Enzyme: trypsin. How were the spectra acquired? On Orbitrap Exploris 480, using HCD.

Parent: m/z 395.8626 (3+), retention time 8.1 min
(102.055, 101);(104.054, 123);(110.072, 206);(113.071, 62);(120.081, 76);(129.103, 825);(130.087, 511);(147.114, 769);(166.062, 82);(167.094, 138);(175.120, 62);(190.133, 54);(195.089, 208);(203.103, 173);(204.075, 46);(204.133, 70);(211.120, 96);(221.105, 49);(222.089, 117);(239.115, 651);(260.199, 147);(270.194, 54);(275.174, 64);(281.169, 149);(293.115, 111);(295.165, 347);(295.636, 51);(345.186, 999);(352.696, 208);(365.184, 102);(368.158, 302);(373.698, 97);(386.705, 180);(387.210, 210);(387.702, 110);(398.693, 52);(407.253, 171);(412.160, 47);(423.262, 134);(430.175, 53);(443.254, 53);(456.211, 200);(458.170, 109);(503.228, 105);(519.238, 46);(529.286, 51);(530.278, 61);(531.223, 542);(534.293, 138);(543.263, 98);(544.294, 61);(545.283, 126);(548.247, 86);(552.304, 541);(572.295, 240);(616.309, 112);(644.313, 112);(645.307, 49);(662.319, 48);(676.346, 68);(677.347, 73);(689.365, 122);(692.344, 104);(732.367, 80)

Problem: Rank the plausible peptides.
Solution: RIHMEEDAGK, secure

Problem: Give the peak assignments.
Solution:
mz,ion
102.055,imm(E)
104.054,imm(M)
110.072,imm(H)
129.103,y1-H2O
130.087,y1-NH3
147.114,y1
204.133,y2
270.194,b2
275.174,y3
398.693,b6++
407.253,b3
456.211,b7++
519.238,y5

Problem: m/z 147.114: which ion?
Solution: mz=147.114; ion=y1; description=the last residue (K), charge 1+